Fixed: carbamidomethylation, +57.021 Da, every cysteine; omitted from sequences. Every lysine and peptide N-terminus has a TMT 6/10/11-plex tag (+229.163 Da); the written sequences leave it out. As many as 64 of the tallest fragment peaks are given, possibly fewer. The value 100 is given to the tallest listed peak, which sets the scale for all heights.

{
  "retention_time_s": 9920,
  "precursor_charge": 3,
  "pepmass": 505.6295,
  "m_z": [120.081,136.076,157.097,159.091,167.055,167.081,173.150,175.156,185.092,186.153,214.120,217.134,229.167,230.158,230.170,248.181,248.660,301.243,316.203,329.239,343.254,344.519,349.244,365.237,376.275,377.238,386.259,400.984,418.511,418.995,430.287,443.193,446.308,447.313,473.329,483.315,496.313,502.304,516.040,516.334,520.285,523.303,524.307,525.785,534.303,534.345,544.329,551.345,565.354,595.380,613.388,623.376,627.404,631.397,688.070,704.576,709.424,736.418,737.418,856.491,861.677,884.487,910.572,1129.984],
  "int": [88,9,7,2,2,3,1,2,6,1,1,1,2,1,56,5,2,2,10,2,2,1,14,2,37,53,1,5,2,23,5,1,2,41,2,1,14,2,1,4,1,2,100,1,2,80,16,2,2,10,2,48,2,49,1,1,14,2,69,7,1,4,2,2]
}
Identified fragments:
y1 +K: 376.275
y2 +A: 447.313
y3 +S: 534.345
y4 +P: 631.397
y4²⁺: 316.203
b1 +F: 377.238
b2 +F: 524.307
b3 +V: 623.376
b4 +N: 737.418
b5 +F: 884.487
y2-NH3: 430.287
y3-H2O: 516.334
y4-H2O: 613.388
a1: 349.244
a2: 496.313
a3: 595.380
a4: 709.424
a5: 856.491
int. PS-CO: 157.097
int. PS-H2O: 167.081
int. PS: 185.092
int. VN: 214.120
F immonium: 120.081
whole tag: 230.170
Matches:
1. FFVNFPSAK - high
Chemical formula: C69[13C]8H113N13[15N]2O16 | Calculated monoisotopic mass: 1513.8699 Da | Error: -2.1 ppm | Share of listed intensity explained: 86% | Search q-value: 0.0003 | Protein: Cytoglobin (CYGB, Q8WWM9) | Neutral mass: 1513.867 Da | Stretches of unproven order: none

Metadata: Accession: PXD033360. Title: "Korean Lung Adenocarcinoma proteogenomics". The sample analysed here came from Homo sapiens. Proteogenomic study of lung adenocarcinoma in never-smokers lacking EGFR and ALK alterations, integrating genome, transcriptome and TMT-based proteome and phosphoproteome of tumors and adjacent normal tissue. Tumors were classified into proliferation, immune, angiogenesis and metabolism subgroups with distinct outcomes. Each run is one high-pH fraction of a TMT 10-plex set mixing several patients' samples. Recorded for this sample: material: lung tissue; clinical group: never-smoker lung adenocarcinoma without EGFR or ALK alteration; extract: tryptic peptides, high-pH reversed-phase fraction, global proteome; fraction: 10. Protein digestion was performed with trypsin. The measurements used Q Exactive as the mass spectrometer and HCD for fragmentation.